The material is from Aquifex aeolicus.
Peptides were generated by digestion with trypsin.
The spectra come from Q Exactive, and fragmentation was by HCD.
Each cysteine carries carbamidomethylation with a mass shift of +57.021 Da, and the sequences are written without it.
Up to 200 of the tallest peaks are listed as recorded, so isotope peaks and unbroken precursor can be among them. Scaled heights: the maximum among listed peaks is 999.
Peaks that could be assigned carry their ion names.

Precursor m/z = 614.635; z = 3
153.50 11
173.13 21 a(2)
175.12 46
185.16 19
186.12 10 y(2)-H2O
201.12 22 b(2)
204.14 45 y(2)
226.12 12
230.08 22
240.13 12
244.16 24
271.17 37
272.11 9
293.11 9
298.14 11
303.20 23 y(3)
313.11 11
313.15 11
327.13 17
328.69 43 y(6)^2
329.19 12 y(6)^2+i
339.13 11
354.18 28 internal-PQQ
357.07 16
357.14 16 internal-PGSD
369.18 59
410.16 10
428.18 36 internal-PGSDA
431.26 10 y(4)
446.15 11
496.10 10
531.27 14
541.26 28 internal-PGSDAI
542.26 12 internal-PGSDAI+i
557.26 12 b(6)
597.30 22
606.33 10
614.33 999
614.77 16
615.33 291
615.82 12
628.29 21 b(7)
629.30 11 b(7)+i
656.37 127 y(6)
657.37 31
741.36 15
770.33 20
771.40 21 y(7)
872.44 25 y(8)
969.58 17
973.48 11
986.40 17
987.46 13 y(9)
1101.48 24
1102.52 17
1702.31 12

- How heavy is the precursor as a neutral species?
  1840.883 Da, i.e. (m/z − 1.00728) × 3.

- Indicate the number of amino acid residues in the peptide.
  Its length is 18 residues.

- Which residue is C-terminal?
  K, that is, lysine.

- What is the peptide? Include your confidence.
  LSPGSDAINDTDPQQVGK (confidence 99%)

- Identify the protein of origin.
  Probable 2,3-bisphosphoglycerate-independent phosphoglycerate mutase (apgM, O66820), residues 172 to 189.